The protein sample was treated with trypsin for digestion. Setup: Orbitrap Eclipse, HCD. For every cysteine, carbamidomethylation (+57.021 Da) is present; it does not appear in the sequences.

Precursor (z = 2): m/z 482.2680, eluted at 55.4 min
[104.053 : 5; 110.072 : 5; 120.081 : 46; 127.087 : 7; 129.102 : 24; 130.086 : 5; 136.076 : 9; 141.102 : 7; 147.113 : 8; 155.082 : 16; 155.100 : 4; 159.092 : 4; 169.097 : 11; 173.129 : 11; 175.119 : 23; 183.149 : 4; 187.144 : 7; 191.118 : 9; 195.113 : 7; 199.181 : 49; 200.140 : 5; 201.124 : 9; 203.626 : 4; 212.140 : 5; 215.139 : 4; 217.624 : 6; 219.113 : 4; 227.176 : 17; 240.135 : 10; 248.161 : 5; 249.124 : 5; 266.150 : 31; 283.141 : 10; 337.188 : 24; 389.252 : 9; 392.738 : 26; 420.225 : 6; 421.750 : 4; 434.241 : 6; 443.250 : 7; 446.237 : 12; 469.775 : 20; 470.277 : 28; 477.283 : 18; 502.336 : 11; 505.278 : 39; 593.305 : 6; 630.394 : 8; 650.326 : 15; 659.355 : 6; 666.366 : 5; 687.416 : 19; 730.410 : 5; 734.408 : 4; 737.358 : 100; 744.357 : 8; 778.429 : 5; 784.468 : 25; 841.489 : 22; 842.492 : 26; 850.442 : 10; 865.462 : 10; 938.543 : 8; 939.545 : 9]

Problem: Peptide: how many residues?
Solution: The peptide is 9 residues long.

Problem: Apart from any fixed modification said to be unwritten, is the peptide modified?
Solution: None.

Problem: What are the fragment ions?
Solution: 120.081 imm F, 175.119 y1, 199.181 a2, 227.176 b2, 446.237 y4, 593.305 y5, 650.326 y6, 737.358 y7, 850.442 y8

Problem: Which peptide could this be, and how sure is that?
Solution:
1. LLSGFGVDR, probability 0.99